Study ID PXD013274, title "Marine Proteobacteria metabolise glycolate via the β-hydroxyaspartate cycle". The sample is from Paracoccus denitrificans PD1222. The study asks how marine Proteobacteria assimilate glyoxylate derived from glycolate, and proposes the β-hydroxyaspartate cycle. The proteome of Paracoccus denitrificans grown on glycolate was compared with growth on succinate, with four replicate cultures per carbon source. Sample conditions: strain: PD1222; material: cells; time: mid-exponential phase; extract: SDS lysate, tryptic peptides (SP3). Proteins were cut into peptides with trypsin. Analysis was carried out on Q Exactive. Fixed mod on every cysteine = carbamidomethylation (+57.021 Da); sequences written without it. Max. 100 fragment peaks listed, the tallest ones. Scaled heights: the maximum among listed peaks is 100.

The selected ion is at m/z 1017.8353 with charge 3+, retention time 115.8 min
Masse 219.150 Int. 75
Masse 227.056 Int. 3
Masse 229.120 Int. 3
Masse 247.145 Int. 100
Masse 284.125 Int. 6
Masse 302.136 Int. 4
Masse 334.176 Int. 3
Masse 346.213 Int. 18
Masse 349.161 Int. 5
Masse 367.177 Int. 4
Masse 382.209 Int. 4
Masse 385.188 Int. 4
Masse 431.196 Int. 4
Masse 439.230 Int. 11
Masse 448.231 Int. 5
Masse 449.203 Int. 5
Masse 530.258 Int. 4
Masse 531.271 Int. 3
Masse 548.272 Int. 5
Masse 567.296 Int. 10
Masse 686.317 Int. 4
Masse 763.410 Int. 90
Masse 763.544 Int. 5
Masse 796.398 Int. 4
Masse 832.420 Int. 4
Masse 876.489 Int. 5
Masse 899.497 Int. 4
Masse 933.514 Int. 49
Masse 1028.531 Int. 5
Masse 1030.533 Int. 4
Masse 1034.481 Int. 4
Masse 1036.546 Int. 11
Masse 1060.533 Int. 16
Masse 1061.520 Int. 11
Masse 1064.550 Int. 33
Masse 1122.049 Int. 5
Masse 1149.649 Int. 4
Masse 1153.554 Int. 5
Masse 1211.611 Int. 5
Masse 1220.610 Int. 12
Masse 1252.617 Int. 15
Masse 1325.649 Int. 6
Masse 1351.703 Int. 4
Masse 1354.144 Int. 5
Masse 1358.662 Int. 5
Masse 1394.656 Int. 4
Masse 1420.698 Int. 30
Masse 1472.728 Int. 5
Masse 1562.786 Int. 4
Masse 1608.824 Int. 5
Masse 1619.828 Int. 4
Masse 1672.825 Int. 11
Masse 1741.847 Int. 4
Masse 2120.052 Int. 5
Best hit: VFVSDPTWPNHVSIM[Oxidation]NFMGLPVQTYR
P(correct): 0.99
Chemical formula: C140H207N35O38S2
Cleavages seen: 15 of 25
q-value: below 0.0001
Protein: Aromatic-amino-acid aminotransferase (tyrB, P95468)
Position in protein: 120-145
Annotated peaks: {"y3": 439.230, "y4": 567.296, "y6": 763.410, "y6 2+": 382.209, "y7": 876.489, "y8": 933.514, "y9": 1064.550, "y10": 1211.611, "y11": 1325.649, "y12": 1472.728, "y14": 1672.825, "y18": 2120.052, "y18 2+": 1060.533, "y19 2+": 1153.554, "y21 2+": 1252.617, "b2": 247.145, "b3": 346.213, "b5": 548.272, "y14-CH4SO": 1608.824, "y18-CH4SO 2+": 1028.531, "y21-CH4SO 2+": 1220.610, "y24-NH3 2+": 1394.656, "b5-H2O": 530.258, "b14-NH3": 1562.786, "a2": 219.150, "VSD-H2O internal": 284.125, "VSD internal": 302.136, "FVS internal": 334.176, "PNH internal": 349.161, "PTW-H2O internal": 367.177, "PTW internal": 385.188, "PNHV internal": 448.231, "FVSD internal": 449.203}